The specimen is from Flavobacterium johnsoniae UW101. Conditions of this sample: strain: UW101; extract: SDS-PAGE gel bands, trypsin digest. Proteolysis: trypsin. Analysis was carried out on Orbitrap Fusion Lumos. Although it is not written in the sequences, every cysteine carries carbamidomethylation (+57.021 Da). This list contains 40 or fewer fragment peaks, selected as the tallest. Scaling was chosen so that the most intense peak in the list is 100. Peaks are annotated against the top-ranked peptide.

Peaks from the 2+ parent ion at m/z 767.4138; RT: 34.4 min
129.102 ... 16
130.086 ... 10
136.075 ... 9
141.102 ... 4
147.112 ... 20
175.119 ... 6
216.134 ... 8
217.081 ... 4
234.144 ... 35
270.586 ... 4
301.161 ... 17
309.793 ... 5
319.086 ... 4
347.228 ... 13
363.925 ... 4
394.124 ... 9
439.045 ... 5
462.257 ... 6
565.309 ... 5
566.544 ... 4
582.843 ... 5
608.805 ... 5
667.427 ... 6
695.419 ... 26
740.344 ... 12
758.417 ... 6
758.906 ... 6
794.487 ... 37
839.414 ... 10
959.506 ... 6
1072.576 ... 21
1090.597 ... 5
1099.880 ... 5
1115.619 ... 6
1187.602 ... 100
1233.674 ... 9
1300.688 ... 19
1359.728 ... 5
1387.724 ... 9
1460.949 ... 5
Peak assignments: [(147.112, "y1"), (234.144, "y2"), (347.228, "y3"), (462.257, "y4"), (740.344, "y6"), (839.414, "y7"), (1233.674, "y11"), (301.161, "b3"), (695.419, "b7"), (794.487, "b8"), (1072.576, "b10"), (1187.602, "b11"), (1300.688, "b12"), (1387.724, "b13"), (129.102, "y1-18"), (130.086, "y1-17"), (216.134, "y2-18"), (565.309, "b6-17"), (667.427, "a7"), (1359.728, "a13"), (758.417, "prec-18^2"), (758.906, "prec-17^2"), (394.124, "internal YDD"), (136.075, "imm Y")]
First choice: SGRPALIVYDDLSK [0.99]
Chemical formula: C68H112N18O22; Theoretical neutral mass: 1532.8199 Da; Mass error: -4.4 ppm; Share of listed intensity explained: 84%; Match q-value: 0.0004; Observed mass: 1532.813 Da; Order taken from the database: S1-R3, P4-I7, Y9-D10